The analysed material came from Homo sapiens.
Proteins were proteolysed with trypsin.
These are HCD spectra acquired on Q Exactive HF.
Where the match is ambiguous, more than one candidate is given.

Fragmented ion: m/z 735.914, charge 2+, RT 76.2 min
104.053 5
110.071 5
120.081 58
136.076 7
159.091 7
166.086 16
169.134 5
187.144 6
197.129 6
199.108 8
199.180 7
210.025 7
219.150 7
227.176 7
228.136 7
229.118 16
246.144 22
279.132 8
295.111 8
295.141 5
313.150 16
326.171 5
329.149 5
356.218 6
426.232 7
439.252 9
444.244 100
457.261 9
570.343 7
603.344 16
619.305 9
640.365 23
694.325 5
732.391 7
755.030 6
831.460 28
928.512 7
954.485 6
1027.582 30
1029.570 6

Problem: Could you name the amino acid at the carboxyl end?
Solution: L/I = leucine or isoleucine.

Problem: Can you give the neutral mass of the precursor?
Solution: Multiplying (m/z − 1.00728) by 2 gives a neutral mass of 1469.813 Da.

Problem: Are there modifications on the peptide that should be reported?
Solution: Negative.

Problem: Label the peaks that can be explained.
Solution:
444.244  y4
120.081  immonium F
1027.582  b9
831.460  b7
640.365  y6
246.144  y2
313.150  internal PTN
229.118  b2
619.305  b5
199.108  internal PT
426.232  y4-H2O
928.512  b8
228.136  y2-H2O
732.391  b6
197.129  internal VP
169.134  internal VP-CO
295.141  internal PTN-H2O

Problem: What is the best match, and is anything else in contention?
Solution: VEKFDLVPVPTNL
Conf.: 99%

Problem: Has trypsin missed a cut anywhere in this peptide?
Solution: Count: 1. Location: after K3.

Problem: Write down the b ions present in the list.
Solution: b2, b5, b6, b7, b8 and b9.

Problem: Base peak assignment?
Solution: The signal at m/z 444.244 is annotated y4: the last 4 residues (PTNL), charge 1+.